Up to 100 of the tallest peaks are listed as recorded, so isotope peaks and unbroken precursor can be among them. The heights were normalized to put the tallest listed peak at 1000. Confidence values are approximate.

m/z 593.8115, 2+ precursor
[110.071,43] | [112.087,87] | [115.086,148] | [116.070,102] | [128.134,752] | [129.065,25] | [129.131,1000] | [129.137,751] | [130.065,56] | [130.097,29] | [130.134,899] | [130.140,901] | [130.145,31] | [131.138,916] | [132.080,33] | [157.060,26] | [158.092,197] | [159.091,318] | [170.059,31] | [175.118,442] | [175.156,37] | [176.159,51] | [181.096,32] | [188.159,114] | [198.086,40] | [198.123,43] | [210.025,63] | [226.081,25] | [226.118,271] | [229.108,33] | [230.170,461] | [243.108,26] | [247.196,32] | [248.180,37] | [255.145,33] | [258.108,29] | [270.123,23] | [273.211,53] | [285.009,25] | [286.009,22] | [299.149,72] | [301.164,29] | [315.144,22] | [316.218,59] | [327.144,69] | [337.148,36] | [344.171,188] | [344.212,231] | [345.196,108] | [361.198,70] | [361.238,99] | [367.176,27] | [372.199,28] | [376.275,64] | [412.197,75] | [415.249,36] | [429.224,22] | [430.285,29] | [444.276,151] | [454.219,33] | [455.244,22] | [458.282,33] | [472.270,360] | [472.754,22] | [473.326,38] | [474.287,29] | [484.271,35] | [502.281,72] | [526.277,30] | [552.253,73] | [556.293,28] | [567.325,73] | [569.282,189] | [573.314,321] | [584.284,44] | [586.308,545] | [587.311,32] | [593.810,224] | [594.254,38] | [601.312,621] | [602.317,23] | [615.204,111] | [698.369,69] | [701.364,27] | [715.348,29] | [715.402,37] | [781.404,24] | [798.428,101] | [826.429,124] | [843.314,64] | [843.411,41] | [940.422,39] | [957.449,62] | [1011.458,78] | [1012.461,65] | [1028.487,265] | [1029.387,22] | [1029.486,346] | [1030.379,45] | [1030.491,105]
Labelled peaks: y1 +R (175.118) | y2 +W (361.198) | y4 +PQ (586.308) | y5 +E (715.348) | y6 +Q (843.411) | b1 +[+229.1629]-N (344.212) | b2 +Q (472.270) | b3 +E (601.312) | b4 +P (698.369) | b5 +Q (826.429) | y1-NH3 (158.092) | y2-NH3 (344.171) | y4-NH3 (569.282) | b2-NH3 (455.244) | b3-NH3 (584.284) | a1 (316.218) | a2 (444.276) | a3 (573.314) | a5 (798.428) | precursor^2 (593.810) | PQ-CO internal (198.123) | PQ internal (226.118) | QE internal (258.108) | QW internal (315.144) | PQW internal (412.197) | imm R-NH3 (112.087) | imm W (159.091) | whole tag (230.170) | reporter (128.134) | reporter (129.131) | reporter (129.137) | reporter (130.134) | reporter (130.140) | reporter (130.145) | reporter (131.138) | y4 iso1 (587.311) | b3 iso1 (602.317)
Peptide matches:
* [+229.1629]-NQEPQWR, confident
Mods: a TMT 6/10/11-plex tag on the N-terminus
Formula: C49[13C]4H80N15[15N]O15
Mass error: -0.8 ppm
Matched intensity: 75%
Bonds covered: 6 of 6
Protein match: Anion exchange protein 2 (SLC4A2, P04920)
Residues: 335-341
Precursor neutral mass: 1185.608 Da
Residues the ladder does not order: none

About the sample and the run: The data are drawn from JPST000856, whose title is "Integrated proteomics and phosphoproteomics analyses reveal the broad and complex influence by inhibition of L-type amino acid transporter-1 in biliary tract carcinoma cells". The biological material was derived from Homo sapiens. Experimental condition: strain: KKU-100; material: biliary tract cancer cells; extract: whole proteome. The peptides come from proteins digested with trypsin. Spectra were acquired on Q Exactive.